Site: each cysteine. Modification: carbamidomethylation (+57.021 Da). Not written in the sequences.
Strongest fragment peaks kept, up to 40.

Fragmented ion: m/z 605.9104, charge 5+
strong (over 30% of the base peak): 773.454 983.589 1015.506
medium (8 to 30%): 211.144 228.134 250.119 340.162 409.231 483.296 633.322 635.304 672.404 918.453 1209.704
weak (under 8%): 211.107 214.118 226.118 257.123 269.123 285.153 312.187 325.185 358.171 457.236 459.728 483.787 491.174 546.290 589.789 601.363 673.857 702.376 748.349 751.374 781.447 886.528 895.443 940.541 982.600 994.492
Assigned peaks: {"y3": 409.231, "y4": 546.290, "y5": 633.322, "y6": 748.349, "y6^3+": 250.119, "y8": 918.453, "y8^2+": 459.728, "y9": 1015.506, "y10^2+": 589.789, "b4": 358.171, "b5": 457.236, "b3-H2O": 269.123, "b4-H2O": 340.162, "internal AVN": 285.153}
ID: NATAVATALEASHNVIAVNYPGLDSHPHR
Probability: 90%
Mods: none | Monoisotopic mass: 3024.5166 Da | Error: -0.3 ppm | Matched intensity: 41% | Cleavages seen: 9 of 28 | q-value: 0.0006 | Protein match: cystathionine gamma-lyase (BJF96_g7760, A0A444RYF6) | Observed mass: 3024.516 Da | Residues the ladder does not order: N1-A4, A6-N19, G22-L23, P27-R29

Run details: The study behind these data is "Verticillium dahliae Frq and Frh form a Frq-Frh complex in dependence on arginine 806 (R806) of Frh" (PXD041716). Sample: Verticillium dahliae JR2. Conditions of this sample: strain: JR2; material: mycelium; medium: simulated xylem medium; time: 2 days; extract: GFP pull-down eluate. Cleaved with trypsin. Analysis was carried out on Q Exactive HF. Peaks come from MaxQuant's processed lists, in which most multiply charged fragments are given as 1+.